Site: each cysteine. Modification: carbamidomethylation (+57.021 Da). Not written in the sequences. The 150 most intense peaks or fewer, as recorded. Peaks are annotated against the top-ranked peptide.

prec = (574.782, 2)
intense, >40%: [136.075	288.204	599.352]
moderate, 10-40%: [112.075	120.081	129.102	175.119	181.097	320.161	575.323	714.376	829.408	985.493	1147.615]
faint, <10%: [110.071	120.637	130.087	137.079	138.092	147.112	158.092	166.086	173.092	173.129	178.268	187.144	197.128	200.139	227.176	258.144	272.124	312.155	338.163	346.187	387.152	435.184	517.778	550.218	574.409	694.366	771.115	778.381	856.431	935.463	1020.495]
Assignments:
175.12 → y1+ +R
288.20 → y2+ +L
599.35 → y5+ +PVD
714.38 → y6+ +D
829.41 → y7+ +D
985.49 → y8+ +K[Formyl]
320.16 → b2+ +YK[Formyl]
435.18 → b3+ +D
550.22 → b4+ +D
158.09 → y1-NH3+
197.13 → int(PV)
272.12 → int(K[Formyl]D)
312.16 → int(DPV)
387.15 → int(K[Formyl]DD)
136.08 → Y immonium
137.08 → Y immonium M+1
Possible peptides:
1. YK[Formyl]DDPVDLR, 0.90
Modifications: formylation on K2; Molecular formula: C50H77N13O18; Theoretical neutral mass: 1147.5510 Da; Order taken from the database: P5-D7

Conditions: The study's record names Homo sapiens and Mus musculus. Anti-WSB2 or IgG immunoprecipitation with Protein A Dynabeads, SDS elution, SDS-PAGE, in-gel reduction, alkylation and trypsin digestion, C18 StageTip cleanup; Orbitrap Fusion Lumos HCD, label-free quantification. Conditions of this sample: material: testis lysate; treatment: control IgG pull-down. Proteolysis was carried out with trypsin. Spectra from Orbitrap Fusion Lumos. Processing: isotope clusters collapsed and converted to charge 1; other peaks left as measured.